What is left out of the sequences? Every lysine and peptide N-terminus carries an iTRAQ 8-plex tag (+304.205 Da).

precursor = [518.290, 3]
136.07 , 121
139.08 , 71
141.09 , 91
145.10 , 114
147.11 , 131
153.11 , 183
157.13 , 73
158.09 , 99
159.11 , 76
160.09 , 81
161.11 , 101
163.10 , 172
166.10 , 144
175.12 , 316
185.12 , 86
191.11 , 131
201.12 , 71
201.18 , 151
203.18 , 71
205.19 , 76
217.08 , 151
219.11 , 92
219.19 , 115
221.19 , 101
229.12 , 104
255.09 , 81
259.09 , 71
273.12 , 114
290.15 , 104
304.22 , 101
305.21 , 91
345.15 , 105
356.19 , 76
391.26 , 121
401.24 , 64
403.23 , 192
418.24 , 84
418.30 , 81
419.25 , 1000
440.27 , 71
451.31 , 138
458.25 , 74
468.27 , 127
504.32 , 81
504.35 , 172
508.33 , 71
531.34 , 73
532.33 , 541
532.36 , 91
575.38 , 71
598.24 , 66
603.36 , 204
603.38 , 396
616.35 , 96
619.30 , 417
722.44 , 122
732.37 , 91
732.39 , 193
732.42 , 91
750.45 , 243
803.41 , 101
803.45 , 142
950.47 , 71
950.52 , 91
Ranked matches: {"NLAFALSELDR": "99%"}
PTMs: only the fixed ones; Monoisotopic mass: 1551.8564 Da; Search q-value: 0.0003; Protein: Transcription initiation factor IIB (tfb, A0A097QQX5); Taxon: Thermococcus eurythermalis; Observed mass: 1551.848 Da; Stretches of unproven order: S7-E8
Fragment ions:
136.07 , 121 "n/a"
139.08 , 71 "n/a"
141.09 , 91 "n/a"
145.10 , 114 "n/a"
147.11 , 131 "n/a"
153.11 , 183 "n/a"
157.13 , 73 "n/a"
158.09 , 99 "y1-NH3"
159.11 , 76 "n/a"
160.09 , 81 "n/a"
161.11 , 101 "n/a"
163.10 , 172 "n/a"
166.10 , 144 "n/a"
175.12 , 316 "y1"
185.12 , 86 "n/a"
191.11 , 131 "n/a"
201.12 , 71 "internal-LS"
201.18 , 151 "n/a"
203.18 , 71 "n/a"
205.19 , 76 "n/a"
217.08 , 151 "internal-SE"
219.11 , 92 "n/a"
219.19 , 115 "n/a"
221.19 , 101 "n/a"
229.12 , 104 "internal-LD"
255.09 , 81 "n/a"
259.09 , 71 "n/a"
273.12 , 114 "y2-NH3"
290.15 , 104 "y2"
304.22 , 101 "n/a"
305.21 , 91 "n/a"
345.15 , 105 "n/a"
356.19 , 76 "n/a"
391.26 , 121 "a1"
401.24 , 64 "n/a"
403.23 , 192 "y3"
418.24 , 84 "n/a"
418.30 , 81 "n/a"
419.25 , 1000 "b1"
440.27 , 71 "n/a"
451.31 , 138 "n/a"
458.25 , 74 "n/a"
468.27 , 127 "n/a"
504.32 , 81 "n/a"
504.35 , 172 "a2"
508.33 , 71 "n/a"
531.34 , 73 "n/a"
532.33 , 541 "b2"
532.36 , 91 "n/a"
575.38 , 71 "a3"
598.24 , 66 "n/a"
603.36 , 204 "n/a"
603.38 , 396 "b3"
616.35 , 96 "n/a"
619.30 , 417 "y5"
722.44 , 122 "n/a"
732.37 , 91 "n/a"
732.39 , 193 "y6"
732.42 , 91 "b4-H2O"
750.45 , 243 "b4"
803.41 , 101 "n/a"
803.45 , 142 "n/a"
950.47 , 71 "n/a"
950.52 , 91 "n/a"

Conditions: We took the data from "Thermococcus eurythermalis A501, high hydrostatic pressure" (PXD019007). Species of origin: Thermococcus eurythermalis. The sample: strain: A501; material: cells; medium: Thermococcales rich medium; genome: CP008887-CP008888. Digestion was done with trypsin. The mass spectrometer was TripleTOF 5600.